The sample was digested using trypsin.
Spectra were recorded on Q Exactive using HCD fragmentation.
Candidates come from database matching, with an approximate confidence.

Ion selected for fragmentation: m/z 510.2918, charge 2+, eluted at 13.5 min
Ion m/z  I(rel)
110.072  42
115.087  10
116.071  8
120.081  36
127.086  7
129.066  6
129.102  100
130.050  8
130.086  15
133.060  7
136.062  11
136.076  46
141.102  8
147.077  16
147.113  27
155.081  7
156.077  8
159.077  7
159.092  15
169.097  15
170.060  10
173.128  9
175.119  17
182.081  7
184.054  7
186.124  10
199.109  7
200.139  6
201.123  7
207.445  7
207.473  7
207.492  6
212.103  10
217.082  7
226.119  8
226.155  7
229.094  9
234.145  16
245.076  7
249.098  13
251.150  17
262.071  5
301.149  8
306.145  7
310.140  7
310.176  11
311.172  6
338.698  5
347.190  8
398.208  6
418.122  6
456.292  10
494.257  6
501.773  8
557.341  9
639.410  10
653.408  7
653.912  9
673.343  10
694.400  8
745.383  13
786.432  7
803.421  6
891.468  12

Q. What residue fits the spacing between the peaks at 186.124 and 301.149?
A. The two peaks differ by 115.025; this matches aspartate (D), residue mass 115.027.

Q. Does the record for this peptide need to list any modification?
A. None.

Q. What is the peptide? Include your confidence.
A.
1. KGDTLSAISK (prob. 0.98)

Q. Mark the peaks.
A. y1-18 (129.102) | y1 (147.113) | y2 (234.145) | b2-17 (169.097) | y1-17 (130.086) | y9 (891.468) | b2 (186.124) | b7 (673.343) | b3 (301.149) | parent-17^2 (501.773) | b8 (786.432)

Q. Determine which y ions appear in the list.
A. y1, y2 and y9.

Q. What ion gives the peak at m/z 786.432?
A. m/z 786.432 is labelled b8, which refers to the first 8 residues (KGDTLSAI), charge 1+.

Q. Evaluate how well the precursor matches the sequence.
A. A theoretical m/z of 510.2902 puts the error at +3.1 ppm.

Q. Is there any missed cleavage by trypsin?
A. Yes: after K1 (1 in all).